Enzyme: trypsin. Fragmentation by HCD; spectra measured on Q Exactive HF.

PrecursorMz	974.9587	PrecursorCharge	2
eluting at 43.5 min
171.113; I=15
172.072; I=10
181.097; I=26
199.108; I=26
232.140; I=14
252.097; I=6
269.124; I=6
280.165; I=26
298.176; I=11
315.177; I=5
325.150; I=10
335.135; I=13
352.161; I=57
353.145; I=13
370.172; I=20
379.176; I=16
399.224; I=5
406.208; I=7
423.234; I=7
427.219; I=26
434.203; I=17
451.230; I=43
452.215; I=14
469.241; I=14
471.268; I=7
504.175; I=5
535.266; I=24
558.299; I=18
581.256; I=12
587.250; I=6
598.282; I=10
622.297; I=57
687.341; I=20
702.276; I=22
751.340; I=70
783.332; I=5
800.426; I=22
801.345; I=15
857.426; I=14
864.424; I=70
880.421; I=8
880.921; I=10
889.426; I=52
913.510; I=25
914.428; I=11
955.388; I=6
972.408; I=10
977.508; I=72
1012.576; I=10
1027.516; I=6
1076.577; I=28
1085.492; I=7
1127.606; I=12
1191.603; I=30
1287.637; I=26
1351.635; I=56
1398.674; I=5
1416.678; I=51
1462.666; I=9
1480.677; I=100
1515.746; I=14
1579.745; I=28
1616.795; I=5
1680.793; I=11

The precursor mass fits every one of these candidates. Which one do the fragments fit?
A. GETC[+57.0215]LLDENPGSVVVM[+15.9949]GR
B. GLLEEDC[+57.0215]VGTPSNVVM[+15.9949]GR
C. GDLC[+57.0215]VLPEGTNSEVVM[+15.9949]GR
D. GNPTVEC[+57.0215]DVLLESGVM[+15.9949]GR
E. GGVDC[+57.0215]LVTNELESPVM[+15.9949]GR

Choice D (GNPTVEC[+57.0215]DVLLESGVM[+15.9949]GR).

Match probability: 99%
Identified fragments:
171.11 → internal-PT-CO
172.07 → b2
181.10 → internal-PT-H2O
199.11 → internal-PT
232.14 → y2
252.10 → b3-NH3
269.12 → b3
280.17 → internal-PTV-H2O
298.18 → internal-PTV
315.18 → y3-CH4SO
352.16 → b4-H2O
353.15 → b4-NH3
370.17 → b4
379.18 → y3
427.22 → internal-PTVE
451.23 → b5-H2O
452.22 → b5-NH3
469.24 → b5
471.27 → y5-CH4SO
504.18 → internal-VEC[+57.0215]D
535.27 → y5
558.30 → y6-CH4SO
581.26 → b6-NH3
587.25 → internal-PTVEC[+57.0215]
598.28 → b6
622.30 → y6
687.34 → y7-CH4SO
702.28 → internal-PTVEC[+57.0215]D
751.34 → y7
800.43 → y8-CH4SO
857.43 → y16-CH4SO 2+
864.42 → y8
880.42 → y16-H2O 2+
880.92 → y16-NH3 2+
889.43 → y16 2+
913.51 → y9-CH4SO
955.39 → b9-NH3
972.41 → b9
977.51 → y9
1012.58 → y10-CH4SO
1076.58 → y10
1085.49 → b10
1127.61 → y11-CH4SO
1191.60 → y11
1287.64 → y12-CH4SO
1351.64 → y12
1416.68 → y13-CH4SO
1462.67 → y13-H2O
1480.68 → y13
1515.75 → y14-CH4SO
1579.75 → y14
1616.80 → y15-CH4SO
1680.79 → y15